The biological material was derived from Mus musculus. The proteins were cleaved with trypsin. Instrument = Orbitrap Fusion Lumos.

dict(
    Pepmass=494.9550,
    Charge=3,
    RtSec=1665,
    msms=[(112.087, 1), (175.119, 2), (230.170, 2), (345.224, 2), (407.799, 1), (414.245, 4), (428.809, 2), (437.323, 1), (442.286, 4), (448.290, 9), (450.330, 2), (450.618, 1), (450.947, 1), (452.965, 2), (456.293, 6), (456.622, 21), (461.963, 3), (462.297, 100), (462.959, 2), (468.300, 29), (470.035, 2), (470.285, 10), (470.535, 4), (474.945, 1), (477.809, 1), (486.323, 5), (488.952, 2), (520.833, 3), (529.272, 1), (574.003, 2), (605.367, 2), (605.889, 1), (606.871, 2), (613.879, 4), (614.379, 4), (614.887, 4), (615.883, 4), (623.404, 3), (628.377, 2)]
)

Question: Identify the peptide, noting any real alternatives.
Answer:
* (+229.16)-K(+229.16)LRDS(+79.97)LGR | 0.95

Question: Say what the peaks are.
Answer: imm(R-NH3) at 112.087, y1 at 175.119, intact tag at 230.170, y3 at 345.224, y4-H3PO4 at 414.245, b3(2+) at 428.809, precursor-H3PO4(3+) at 462.297, b4-NH3(2+) at 477.809, b4(2+) at 486.323, precursor-H2O(3+) at 488.952, b5-H3PO4(2+) at 520.833, y5-H3PO4 at 529.272, b7-H3PO4(2+) at 605.889

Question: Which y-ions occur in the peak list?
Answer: y1 and y3.

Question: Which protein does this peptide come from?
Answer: Complex I assembly factor ACAD9, mitochondrial (Acad9, Q8JZN5), residues 474 to 481.